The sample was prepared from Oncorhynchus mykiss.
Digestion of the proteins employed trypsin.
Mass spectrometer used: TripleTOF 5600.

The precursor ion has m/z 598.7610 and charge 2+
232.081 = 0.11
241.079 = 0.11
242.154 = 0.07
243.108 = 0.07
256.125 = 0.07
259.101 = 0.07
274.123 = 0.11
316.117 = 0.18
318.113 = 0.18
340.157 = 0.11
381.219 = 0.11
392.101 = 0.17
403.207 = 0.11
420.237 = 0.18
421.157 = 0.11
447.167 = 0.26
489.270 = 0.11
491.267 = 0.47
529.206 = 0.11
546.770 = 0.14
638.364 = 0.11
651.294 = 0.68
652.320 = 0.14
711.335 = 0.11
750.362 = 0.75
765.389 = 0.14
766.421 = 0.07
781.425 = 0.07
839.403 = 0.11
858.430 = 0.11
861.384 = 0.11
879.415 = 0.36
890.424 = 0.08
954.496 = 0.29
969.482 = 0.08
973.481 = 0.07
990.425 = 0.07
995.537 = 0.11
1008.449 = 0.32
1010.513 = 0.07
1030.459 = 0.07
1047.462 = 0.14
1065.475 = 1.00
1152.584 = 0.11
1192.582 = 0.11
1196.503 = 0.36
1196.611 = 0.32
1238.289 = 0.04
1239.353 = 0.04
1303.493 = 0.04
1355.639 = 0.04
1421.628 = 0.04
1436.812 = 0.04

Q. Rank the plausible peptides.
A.
#1 MGEEVC[+57.0215]AC[+57.0215]LK (99%)

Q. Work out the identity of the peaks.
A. 491.27 = y4 | 651.29 = y5 | 750.36 = y6 | 879.42 = y7 | 1008.45 = y8 | 1065.48 = y9 | 318.11 = b3 | 403.21 = y3-NH3 | 861.38 = y7-H2O | 990.43 = y8-H2O | 1047.46 = y9-H2O | 274.12 = internal C[+57.0215]L | 316.12 = internal GEE

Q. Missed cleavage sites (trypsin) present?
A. No missed cleavages.

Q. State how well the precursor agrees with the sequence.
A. The calculated m/z is 598.7591, so the error is +3.3 ppm.

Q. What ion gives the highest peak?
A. You are looking at y9 at m/z 1065.475, which corresponds to the last 9 residues (GEEVCACLK), charge 1+.

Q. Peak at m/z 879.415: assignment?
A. m/z 879.415 is identified as y7, representing the last 7 residues (EVCACLK), charge 1+.